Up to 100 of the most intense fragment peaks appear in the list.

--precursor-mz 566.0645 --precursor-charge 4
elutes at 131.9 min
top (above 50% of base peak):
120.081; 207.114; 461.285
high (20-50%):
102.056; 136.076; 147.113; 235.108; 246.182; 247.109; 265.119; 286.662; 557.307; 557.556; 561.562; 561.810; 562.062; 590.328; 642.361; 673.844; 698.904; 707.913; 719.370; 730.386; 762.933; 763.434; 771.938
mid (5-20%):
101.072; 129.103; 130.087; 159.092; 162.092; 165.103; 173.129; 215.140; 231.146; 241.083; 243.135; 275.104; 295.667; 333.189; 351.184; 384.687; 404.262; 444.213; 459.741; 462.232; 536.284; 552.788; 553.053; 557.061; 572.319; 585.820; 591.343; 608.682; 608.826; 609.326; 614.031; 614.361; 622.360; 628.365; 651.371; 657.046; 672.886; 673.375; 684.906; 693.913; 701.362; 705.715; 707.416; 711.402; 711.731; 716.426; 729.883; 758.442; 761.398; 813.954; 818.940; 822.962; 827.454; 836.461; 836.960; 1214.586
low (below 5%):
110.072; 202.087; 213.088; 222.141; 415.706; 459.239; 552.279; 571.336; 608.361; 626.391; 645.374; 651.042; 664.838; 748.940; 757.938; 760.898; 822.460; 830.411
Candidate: EYEIERLRVLLQEEGTRK, 99%
Modifications: none; Elemental formula: C98H165N29O32; Protein match: Desmoplakin (DSP, P15924); Species: Homo sapiens; Precursor neutral mass: 2260.229 Da; Order not fixed by the main ion series: I4-L10, T16-R17
Fragment assignments: 101.072 (imm(Q)) | 102.056 (a1) | 129.103 (y1-H2O) | 130.087 (y1-NH3) | 136.076 (imm(Y)) | 147.113 (y1) | 215.140 (int. EI-CO) | 222.141 (y4-H2O²⁺) | 231.146 (y4²⁺) | 243.135 (int. EI) | 265.119 (a2) | 275.104 (b2-H2O) | 286.662 (y5-H2O²⁺) | 295.667 (y5²⁺) | 351.184 (y6-H2O²⁺) | 404.262 (y3) | 415.706 (y7-NH3²⁺) | 461.285 (y4) | 536.284 (b8-H2O²⁺) | 561.562 (prec-H2O⁴⁺) | 561.810 (prec-NH3⁴⁺) | 562.062 (prec-NH3⁴⁺ 13C) | 572.319 (y5-H2O) | 585.820 (b9-H2O²⁺) | 590.328 (y5) | 614.031 (y15³⁺) | 614.361 (y15³⁺ 13C) | 642.361 (b10-H2O²⁺) | 651.371 (b10²⁺) | 657.046 (y16³⁺) | 698.904 (b11-H2O²⁺) | 701.362 (y6-H2O) | 705.715 (b17³⁺) | 707.913 (b11²⁺) | 711.402 (y17³⁺) | 711.731 (y17³⁺ 13C) | 719.370 (y6) | 762.933 (b12-H2O²⁺) | 763.434 (b12-H2O²⁺ 13C) | 771.938 (b12²⁺) | 827.454 (b13-H2O²⁺) | 836.461 (b13²⁺) | 836.960 (b13²⁺ 13C)

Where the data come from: The sample originates from Homo sapiens. Sample details: method: Q Exactive, LC-MS/MS. Enzyme: trypsin. Fragmentation technique: HCD.